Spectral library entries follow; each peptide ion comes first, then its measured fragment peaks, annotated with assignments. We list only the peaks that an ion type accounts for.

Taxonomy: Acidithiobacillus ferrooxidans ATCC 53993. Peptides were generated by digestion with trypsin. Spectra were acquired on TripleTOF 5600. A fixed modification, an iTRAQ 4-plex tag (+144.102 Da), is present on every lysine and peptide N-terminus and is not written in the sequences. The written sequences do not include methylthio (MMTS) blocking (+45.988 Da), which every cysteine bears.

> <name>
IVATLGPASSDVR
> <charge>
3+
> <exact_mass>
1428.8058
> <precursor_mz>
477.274
mz|Rel. Int. (%)|annotation
158.095|7|y1-NH3
175.118|16|y1
258.195|43|b1
273.138|7|y5-H2O²⁺
274.190|100|y2
357.262|40|b2
389.207|14|y3
428.296|62|b3
458.233|6|y4-H2O
511.332|70|b4-H2O
529.342|38|b4
563.277|40|y5
616.300|12|y6-H2O
624.409|9|b5-H2O
634.312|44|y6
699.451|14|b6
714.335|6|y7-NH3
731.361|22|y7
770.377|9|y8-H2O
788.380|19|y8
P(correct): 99%

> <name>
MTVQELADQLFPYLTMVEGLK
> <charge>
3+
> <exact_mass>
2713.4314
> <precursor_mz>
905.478
mz|Rel. Int. (%)|annotation
136.077|5|Imm-Y
233.128|25|int PY-CO
261.122|20|int PY
276.150|5|b1
291.213|31|y1
359.186|4|b2-H2O
377.198|17|b2
389.211|3|int QLF
404.295|11|y2
428.209|3|int LADQ
448.269|8|a3
461.314|35|y3
475.253|8|int PYLT
476.258|40|b3
572.346|9|y4-H2O
576.324|7|a4
586.309|3|b4-H2O
590.356|26|y4
604.315|49|b4
689.424|22|y5
705.367|9|a5
715.352|3|b5-H2O
716.335|5|b5-NH3
733.355|100|b5
818.451|5|a6
820.461|16|y6
846.439|52|b6
917.480|25|b7
921.513|22|y7
1014.499|4|b8-H2O
1032.499|30|b8
1034.586|17|y8
1142.554|3|b9-H2O
1160.548|26|b9
1197.653|8|y9
1273.646|15|b10
1276.679|4|y10-H2O
1294.698|45|y10
1420.724|4|b11
1441.768|7|y11
P(correct): 85%
Alternative assignments: MTVQELADQLFPYLTMVEGIK | 10%

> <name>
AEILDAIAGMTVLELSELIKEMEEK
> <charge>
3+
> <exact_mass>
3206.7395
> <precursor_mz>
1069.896
mz|Rel. Int. (%)|annotation
291.215|22|y1
420.259|13|y2
430.272|21|a3
443.242|11|int TVLE
458.270|73|b3
571.348|38|b4
680.332|20|y4
686.380|83|b5
757.414|100|b6
791.358|15|y5-H2O
809.389|23|y5
941.532|24|b8
998.549|26|b9
1081.568|21|y6
1169.620|14|y18²⁺
1194.647|14|y7
1212.621|12|b11-H2O
1307.714|21|y8
1436.773|16|y9
1523.804|33|y10
1636.895|27|y11
1765.934|20|y12
P(correct): 90%

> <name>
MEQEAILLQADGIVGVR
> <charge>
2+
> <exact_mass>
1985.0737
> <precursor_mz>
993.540
mz|Rel. Int. (%)|annotation
248.155|16|a1
276.150|17|b1
314.175|12|y3-NH3
331.208|18|y3
405.194|37|b2
533.242|42|b3
600.382|77|y6
634.292|24|a4
662.282|67|b4
733.320|99|b5
846.406|65|b6
914.490|100|y9
959.493|57|b7
1027.575|67|y10
1072.578|21|b8
1140.655|100|y11
1253.744|60|y12
1324.779|57|y13
1436.835|11|y14-NH3
1453.812|36|y14
1581.903|32|y15
1710.927|38|y16
P(correct): 99%

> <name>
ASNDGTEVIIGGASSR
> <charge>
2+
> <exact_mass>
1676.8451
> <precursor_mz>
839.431
mz|Rel. Int. (%)|annotation
145.110|9|whole tag
188.153|5|a1
417.220|13|b3
532.252|30|b4
534.261|20|y6
589.275|4|b5
647.348|14|y7
672.303|6|b6-H2O
760.429|13|y8
819.349|16|b7
830.929|9|precursor-NH3²⁺
859.505|18|y9
918.434|3|b8
970.540|6|y10-H2O
988.528|16|y10
1031.532|5|b9
1089.579|4|y11
1128.594|5|y12-H2O
1244.592|9|y13-NH3
1261.620|15|y13
1358.647|7|y14-NH3
1375.657|19|y14
1462.711|31|y15
1677.849|100|precursor
P(correct): 99%